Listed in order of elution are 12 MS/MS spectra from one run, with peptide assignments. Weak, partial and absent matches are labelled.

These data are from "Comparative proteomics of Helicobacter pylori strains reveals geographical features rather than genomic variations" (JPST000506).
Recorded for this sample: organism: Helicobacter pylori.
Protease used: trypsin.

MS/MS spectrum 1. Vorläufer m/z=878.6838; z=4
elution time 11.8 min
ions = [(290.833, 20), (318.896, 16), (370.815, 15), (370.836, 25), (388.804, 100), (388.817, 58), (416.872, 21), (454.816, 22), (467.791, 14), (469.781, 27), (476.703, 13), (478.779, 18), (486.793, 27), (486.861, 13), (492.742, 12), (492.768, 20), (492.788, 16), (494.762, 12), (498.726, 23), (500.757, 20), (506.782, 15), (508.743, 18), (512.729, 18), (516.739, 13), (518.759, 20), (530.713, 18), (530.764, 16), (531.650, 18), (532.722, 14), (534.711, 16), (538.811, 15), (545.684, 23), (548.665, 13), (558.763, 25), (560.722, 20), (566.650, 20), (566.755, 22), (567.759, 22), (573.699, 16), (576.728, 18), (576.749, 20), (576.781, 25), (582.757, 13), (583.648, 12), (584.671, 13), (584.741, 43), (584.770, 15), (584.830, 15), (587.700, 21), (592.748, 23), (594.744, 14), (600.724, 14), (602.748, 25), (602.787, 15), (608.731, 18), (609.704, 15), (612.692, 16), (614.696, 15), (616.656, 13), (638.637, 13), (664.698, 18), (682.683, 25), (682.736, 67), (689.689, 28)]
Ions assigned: none
Top hit: no peptide assigned

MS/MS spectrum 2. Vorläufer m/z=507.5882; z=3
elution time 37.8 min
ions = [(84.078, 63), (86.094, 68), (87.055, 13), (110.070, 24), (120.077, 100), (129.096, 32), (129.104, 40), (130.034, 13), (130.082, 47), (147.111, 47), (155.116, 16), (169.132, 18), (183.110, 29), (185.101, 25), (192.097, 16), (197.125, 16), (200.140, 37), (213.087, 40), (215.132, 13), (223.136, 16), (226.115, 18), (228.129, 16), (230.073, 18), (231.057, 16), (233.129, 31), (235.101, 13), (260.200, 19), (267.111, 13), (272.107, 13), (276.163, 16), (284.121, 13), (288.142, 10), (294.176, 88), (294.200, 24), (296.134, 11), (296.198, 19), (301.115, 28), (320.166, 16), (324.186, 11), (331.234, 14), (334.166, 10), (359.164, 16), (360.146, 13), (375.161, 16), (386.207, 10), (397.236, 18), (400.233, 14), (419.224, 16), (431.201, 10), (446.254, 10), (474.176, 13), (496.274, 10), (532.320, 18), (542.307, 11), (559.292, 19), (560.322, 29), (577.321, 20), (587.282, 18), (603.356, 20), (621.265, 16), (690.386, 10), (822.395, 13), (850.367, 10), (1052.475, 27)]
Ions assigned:
147.111 → y1 +K
260.200 → y2 +L
331.234 → y3 +A
446.254 → y4 +D
560.322 → y5 +N
822.395 → y7 +DF
1052.475 → y9 +DD
228.129 → b2 +NL
129.104 → y1-H2O
130.082 → y1-NH3
542.307 → y5-H2O
324.186 → b3-NH3
87.055 → a1
200.140 → a2
301.115 → NDA internal
474.176 → KDDD internal
84.078 → imm K-NH3
86.094 → imm L/I
Top hit: NLLKDDDFNDALK
Conf.: 0.95
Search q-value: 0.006; From protein: Threonine synthase (EGW01_07355, A0A3N5CWP6)

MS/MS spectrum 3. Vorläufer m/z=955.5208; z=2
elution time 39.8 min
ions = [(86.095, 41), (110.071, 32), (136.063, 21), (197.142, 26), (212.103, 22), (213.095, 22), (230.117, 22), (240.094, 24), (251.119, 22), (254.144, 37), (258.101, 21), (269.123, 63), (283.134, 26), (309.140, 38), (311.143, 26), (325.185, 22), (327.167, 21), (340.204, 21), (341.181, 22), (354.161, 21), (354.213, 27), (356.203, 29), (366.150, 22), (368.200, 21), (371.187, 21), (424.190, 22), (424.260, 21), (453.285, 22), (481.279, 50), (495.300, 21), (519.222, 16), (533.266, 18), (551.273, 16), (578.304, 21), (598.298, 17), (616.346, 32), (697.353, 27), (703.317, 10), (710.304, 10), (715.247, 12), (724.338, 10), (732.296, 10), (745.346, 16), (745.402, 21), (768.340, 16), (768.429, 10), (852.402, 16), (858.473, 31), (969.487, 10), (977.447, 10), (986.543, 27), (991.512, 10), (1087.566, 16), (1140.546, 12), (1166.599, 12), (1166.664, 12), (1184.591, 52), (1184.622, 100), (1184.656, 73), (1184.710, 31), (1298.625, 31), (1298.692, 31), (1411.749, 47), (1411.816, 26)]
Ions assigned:
745.346 → y6
858.473 → y7 +L
1087.566 → y9 +TQ
1184.591 → y10 +P
1298.625 → y11 +N
1411.749 → y12 +L
969.487 → y8-NH3
1166.599 → y10-H2O
697.353 → y12-H2O^2+
368.200 → b5-H2O
481.279 → b6-H2O
212.103 → AGT-H2O internal
230.117 → AGT internal
325.185 → LNP internal
327.167 → PTQ internal
371.187 → QLE internal
86.095 → imm L/I
Top hit: VGAGTILNPTQLEQAQNR
Conf.: 0.90
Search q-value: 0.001

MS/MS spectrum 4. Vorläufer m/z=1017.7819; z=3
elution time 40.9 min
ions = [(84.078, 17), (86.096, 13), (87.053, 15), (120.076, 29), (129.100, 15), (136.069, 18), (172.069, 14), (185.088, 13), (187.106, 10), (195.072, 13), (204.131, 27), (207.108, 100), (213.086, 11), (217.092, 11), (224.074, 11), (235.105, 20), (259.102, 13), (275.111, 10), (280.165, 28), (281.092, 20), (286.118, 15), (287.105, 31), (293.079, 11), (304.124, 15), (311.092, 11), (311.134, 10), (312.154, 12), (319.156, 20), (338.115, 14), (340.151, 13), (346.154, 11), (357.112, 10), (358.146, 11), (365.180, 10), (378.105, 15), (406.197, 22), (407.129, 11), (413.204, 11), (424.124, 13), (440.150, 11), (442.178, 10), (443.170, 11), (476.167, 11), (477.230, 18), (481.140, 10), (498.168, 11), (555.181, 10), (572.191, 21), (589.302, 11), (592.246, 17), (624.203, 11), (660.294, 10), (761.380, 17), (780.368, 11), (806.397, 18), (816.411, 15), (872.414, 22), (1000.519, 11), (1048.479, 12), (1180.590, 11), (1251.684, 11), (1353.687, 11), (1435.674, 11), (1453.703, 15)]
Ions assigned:
204.131 → y2 +GK
319.156 → y3 +D
406.197 → y4 +S
477.230 → y5 +A
592.246 → y6 +D
806.397 → y8 +LT
187.106 → b2 +SV
129.100 → y1-H2O
1048.479 → y10-NH3
84.078 → imm K-NH3
86.096 → imm L/I
87.053 → imm N
Top hit: SVNSGGNNGGNGNTNINTAY[Phospho]QMLTDASDGK
Conf.: 0.30
Lower-ranked matches: SVNSGGNNGGNGNTNINT[Phospho]AYQMLTDASDGK 0.15; SVNS[Phospho]GGNNGGNGNTNINTAYQMLTDASDGK 0.10
The peaks do not settle the modification site.

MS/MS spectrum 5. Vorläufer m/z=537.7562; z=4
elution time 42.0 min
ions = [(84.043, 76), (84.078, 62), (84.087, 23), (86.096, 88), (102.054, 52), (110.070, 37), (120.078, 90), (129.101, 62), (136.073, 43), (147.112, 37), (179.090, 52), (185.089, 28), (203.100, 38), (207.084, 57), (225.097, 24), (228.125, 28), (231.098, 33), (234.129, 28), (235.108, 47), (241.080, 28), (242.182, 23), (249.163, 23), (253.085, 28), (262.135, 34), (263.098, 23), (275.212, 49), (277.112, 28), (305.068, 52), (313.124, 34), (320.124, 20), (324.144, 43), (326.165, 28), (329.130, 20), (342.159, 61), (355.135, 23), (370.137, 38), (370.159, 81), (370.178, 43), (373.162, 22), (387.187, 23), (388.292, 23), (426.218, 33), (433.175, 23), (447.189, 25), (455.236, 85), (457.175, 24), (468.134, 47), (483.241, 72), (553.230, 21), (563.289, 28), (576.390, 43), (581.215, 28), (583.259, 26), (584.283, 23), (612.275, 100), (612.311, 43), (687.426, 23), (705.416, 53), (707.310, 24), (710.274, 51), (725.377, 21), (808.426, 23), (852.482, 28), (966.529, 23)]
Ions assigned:
147.112 → y1 +K
275.212 → y2 +K
388.292 → y3 +I
576.390 → y5 +ST
705.416 → y6 +E
852.482 → y7 +F
966.529 → y8 +N
305.068 → b2 +S[Phospho]H
468.134 → b3 +Y
581.215 → b4 +I
710.274 → b5 +E
129.101 → y1-H2O
687.426 → y6-H2O
207.084 → b2-H3PO4
370.159 → b3-H3PO4
483.241 → b4-H3PO4
612.275 → b5-H3PO4
725.377 → b6-H3PO4
203.100 → TE-CO internal
231.098 → TE internal
84.043 → imm E-H2O
86.096 → imm L/I
102.054 → imm E
110.070 → imm H
120.078 → imm F
136.073 → imm Y
Top hit: S[Phospho]HYIELTEENFESTIKK
Conf.: 0.98
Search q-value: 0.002; From protein: Thioredoxin (trxA, P66928)

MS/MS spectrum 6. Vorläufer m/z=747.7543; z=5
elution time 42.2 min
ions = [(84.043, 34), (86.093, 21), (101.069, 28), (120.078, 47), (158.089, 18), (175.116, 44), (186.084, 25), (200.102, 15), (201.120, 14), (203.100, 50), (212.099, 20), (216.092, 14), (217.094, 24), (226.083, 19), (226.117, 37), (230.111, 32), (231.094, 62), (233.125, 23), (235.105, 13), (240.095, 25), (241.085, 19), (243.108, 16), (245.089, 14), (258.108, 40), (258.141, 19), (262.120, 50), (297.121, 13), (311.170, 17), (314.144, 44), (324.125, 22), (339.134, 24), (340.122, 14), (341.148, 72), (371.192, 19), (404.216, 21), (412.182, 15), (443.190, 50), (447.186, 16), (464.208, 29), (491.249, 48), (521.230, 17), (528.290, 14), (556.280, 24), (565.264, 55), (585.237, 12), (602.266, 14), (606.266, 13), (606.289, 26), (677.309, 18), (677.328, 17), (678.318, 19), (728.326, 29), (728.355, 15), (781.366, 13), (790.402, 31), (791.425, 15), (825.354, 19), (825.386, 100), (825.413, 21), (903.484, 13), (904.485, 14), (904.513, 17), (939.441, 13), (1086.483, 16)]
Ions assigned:
175.116 → y1 +R
464.208 → y4 +SSD
565.264 → y5 +T
728.326 → y6 +Y
825.386 → y7 +P
939.441 → y8 +N
1086.483 → y9 +F
186.084 → b2 +NA
314.144 → b3 +Q
443.190 → b4 +E
556.280 → b5 +I
447.186 → y4-NH3
297.121 → b3-NH3
158.089 → a2
341.148 → PQD internal
371.192 → QEI internal
412.182 → APQD internal
602.266 → PQDFN internal
84.043 → imm E-H2O
101.069 → imm Q
120.078 → imm F
Top hit: NAQEIVTQAQSLNNQQNNQNAPQDFNPYTSSDR
Conf.: 0.90
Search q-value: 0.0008; From protein: Outer membrane protein HopZ (hopZ, A0A377RNP4)

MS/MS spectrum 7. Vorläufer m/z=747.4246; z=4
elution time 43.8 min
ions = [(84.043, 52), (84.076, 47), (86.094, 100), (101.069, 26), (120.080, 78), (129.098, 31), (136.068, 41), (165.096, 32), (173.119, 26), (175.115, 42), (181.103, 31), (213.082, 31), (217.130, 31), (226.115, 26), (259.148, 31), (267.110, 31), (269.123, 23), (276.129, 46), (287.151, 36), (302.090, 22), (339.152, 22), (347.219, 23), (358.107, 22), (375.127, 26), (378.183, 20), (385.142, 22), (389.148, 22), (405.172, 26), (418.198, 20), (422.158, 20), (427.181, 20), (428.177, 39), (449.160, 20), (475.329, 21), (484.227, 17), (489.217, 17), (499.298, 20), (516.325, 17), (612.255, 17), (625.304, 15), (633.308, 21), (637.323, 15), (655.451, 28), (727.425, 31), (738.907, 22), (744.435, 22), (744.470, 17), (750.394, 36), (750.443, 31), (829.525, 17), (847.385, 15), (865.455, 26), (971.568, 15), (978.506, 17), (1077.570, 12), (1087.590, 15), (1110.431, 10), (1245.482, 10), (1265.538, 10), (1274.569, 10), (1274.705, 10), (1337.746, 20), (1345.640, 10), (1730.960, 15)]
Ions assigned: none
Top hit: no reliable match

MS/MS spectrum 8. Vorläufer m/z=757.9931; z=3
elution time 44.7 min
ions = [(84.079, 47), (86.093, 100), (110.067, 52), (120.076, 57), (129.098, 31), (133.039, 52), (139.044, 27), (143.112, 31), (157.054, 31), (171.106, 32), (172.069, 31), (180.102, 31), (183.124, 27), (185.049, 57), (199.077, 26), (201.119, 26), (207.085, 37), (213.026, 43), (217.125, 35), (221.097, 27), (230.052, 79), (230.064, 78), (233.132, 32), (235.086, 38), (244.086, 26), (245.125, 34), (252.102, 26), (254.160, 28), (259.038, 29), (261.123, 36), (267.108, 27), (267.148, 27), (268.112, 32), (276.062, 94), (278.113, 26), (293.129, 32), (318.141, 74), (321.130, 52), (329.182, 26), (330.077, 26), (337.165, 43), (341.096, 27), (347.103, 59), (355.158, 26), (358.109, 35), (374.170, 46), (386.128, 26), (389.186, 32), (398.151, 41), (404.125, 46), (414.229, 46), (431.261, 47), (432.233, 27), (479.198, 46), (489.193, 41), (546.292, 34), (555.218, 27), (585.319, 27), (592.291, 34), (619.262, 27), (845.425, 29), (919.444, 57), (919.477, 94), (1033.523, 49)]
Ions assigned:
431.261 → y4
546.292 → y5 +D
919.444 → y8 +PFE
1033.523 → y9 +N
276.062 → b2 +C[Carbamidomethyl]D
347.103 → b3 +A
404.125 → b4 +G
414.229 → y4-NH3
133.039 → a1
84.079 → imm K-NH3
Top hit: C[Carbamidomethyl]DAGIM[Oxidation]IS[Phospho]ASHNPFEDNGIK
Conf.: 0.45
Lower-ranked matches: C[Carbamidomethyl]DAGIM[Oxidation]ISAS[Phospho]HNPFEDNGIK 0.45
The peaks do not settle the modification site.
From protein: Phosphoglucosamine mutase (glmM, P25177)

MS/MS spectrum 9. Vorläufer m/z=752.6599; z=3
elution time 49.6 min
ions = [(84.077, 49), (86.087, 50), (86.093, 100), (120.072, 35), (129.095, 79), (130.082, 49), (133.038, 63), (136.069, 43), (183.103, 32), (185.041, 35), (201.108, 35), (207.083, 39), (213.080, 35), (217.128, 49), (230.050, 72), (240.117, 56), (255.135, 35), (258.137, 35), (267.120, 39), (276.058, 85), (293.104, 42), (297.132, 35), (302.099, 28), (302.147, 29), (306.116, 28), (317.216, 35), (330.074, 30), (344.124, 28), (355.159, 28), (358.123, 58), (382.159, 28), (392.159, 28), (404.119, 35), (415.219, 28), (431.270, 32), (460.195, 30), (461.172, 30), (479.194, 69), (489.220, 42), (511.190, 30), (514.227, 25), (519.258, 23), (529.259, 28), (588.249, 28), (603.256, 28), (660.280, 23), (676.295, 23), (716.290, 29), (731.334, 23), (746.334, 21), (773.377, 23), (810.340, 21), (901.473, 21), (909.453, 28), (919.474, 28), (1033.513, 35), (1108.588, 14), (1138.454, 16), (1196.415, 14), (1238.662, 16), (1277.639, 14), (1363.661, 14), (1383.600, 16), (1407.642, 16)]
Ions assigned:
317.216 → y3 +GIK
431.270 → y4 +N
919.474 → y8
1033.513 → y9 +N
276.058 → b2 +C[Carbamidomethyl]D
404.119 → b4 +AG
130.082 → y1-NH3
529.259 → y5-NH3
901.473 → y8-H2O
133.038 → a1
Top hit: C[Carbamidomethyl]DAGIMIS[Phospho]ASHNPFEDNGIK
Conf.: 0.40
Lower-ranked matches: C[Carbamidomethyl]DAGIMISAS[Phospho]HNPFEDNGIK 0.40
The peaks do not settle the modification site.

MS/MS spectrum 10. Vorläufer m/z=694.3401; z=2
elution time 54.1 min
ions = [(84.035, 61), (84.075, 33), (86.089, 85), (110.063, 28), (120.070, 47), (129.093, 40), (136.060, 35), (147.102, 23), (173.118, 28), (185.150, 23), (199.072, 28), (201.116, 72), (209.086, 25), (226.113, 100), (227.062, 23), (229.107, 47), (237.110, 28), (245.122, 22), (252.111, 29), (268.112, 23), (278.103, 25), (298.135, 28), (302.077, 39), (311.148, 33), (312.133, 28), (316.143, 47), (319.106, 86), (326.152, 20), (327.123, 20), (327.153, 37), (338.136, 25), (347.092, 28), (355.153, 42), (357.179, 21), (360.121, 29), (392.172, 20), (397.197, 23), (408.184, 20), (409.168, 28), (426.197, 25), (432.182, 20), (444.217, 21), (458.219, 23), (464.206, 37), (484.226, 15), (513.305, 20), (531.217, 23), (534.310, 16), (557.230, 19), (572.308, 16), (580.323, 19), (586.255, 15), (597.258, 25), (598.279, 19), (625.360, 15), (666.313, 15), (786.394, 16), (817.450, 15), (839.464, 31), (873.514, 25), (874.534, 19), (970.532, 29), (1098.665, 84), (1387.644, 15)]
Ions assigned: none
Top hit: no reliable match

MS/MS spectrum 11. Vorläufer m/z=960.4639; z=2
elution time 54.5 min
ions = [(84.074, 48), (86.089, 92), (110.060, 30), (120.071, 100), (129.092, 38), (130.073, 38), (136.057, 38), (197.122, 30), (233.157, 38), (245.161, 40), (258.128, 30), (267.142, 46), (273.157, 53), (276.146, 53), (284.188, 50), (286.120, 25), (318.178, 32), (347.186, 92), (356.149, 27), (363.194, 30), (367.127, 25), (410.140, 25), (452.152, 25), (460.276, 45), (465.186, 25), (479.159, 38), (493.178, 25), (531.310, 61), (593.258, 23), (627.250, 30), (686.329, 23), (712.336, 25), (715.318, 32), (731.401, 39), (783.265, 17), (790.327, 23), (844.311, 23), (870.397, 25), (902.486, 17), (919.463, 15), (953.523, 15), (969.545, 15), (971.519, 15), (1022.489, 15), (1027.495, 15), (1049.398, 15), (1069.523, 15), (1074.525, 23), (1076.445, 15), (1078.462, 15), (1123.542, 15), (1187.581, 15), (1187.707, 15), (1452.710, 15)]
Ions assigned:
276.146 → y2 +EK
347.186 → y3 +A
460.276 → y4 +I
531.310 → y5 +A
731.401 → y7 +AE
902.486 → y9 +GN
284.188 → b3 +IGI
1187.581 → y12-H3PO4
318.178 → GIF internal
Top hit: IGIFFGT[Phospho]DSGNAEAIAEK
Conf.: 0.55
Lower-ranked matches: IGIFFGTDS[Phospho]GNAEAIAEK 0.30
The peaks do not settle the modification site.
From protein: Flavodoxin (fldA, O25776)

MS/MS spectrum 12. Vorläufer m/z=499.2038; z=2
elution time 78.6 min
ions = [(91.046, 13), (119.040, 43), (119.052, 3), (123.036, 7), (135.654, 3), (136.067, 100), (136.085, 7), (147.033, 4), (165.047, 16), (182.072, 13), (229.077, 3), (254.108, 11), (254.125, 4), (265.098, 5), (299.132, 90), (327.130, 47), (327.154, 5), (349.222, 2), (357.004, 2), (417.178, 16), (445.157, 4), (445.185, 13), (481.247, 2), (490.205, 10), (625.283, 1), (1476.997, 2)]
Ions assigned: none
Top hit: no peptide assigned